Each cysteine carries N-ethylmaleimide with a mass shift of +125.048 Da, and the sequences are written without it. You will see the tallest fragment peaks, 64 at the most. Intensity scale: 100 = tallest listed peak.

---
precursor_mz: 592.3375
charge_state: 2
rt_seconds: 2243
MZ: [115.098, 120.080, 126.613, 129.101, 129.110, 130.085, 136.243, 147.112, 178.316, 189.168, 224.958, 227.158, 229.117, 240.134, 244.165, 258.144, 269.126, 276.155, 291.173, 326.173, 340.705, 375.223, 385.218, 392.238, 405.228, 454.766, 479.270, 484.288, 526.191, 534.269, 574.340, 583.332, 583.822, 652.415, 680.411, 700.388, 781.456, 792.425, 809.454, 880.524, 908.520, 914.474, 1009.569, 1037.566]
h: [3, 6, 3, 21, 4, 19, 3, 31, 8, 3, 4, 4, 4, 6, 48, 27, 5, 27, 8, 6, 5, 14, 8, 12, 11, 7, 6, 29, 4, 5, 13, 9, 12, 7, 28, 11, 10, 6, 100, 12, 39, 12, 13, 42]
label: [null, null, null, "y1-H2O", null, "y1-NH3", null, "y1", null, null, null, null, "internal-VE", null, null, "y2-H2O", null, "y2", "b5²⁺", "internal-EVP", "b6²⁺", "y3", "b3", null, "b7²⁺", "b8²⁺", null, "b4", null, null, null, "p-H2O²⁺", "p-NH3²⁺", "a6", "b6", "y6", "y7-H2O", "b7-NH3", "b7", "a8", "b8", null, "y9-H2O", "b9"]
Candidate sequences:
* RVEVPVEVEK, secure
Modified residues: none; Monoisotopic mass: 1182.6608 Da; Matched intensity: 77%; Observed mass: 1182.660 Da

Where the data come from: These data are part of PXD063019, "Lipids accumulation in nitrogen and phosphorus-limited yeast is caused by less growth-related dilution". Species in the dataset: Yarrowia lipolytica and Rhodotorula toruloides. The sample: strain: IFO0880; material: cells; method: label-free data-dependent acquisition, Orbitrap Fusion Lumos. Digestion was done with trypsin. Fragmentation used: HCD.